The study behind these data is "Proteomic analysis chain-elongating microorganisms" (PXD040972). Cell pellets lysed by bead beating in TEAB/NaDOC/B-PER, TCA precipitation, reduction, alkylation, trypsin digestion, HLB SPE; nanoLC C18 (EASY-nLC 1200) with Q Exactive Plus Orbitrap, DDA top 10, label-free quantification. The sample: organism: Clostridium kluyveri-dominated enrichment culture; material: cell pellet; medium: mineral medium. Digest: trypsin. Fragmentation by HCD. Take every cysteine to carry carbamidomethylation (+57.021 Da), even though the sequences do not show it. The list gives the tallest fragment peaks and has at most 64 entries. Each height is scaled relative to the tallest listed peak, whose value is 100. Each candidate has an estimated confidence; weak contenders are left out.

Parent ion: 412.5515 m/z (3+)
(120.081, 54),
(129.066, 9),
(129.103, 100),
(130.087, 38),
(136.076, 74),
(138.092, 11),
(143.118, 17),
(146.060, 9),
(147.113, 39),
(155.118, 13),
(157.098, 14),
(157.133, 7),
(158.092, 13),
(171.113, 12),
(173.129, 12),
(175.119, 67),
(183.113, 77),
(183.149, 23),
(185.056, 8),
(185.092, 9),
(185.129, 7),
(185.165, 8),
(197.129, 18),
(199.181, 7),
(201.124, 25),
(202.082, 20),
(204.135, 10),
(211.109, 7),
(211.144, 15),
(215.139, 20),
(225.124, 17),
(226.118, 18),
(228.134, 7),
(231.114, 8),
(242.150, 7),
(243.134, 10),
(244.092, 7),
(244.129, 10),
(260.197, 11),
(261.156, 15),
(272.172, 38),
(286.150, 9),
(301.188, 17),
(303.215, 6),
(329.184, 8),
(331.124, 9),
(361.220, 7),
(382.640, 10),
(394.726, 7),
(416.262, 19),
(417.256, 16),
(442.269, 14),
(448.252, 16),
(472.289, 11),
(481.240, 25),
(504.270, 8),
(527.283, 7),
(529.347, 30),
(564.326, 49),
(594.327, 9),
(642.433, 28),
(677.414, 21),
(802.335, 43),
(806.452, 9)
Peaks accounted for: 120.081 immonium F; 158.092 y1-NH3; 175.119 y1; 201.124 a2; 211.109 b2-H2O; 303.215 y2; 331.124 SNE internal; 394.726 y6-H2O 2+; 417.256 y3; 504.270 y8 2+; 564.326 y4; 677.414 y5; 806.452 y6
Plausible peptides: {"EVSNEIFNKR": 0.99}
Modified residues: none | Theoretical neutral mass: 1234.6306 Da | Measured neutral mass: 1234.633 Da | Order not fixed by the main ion series: E1-V2, S3-N4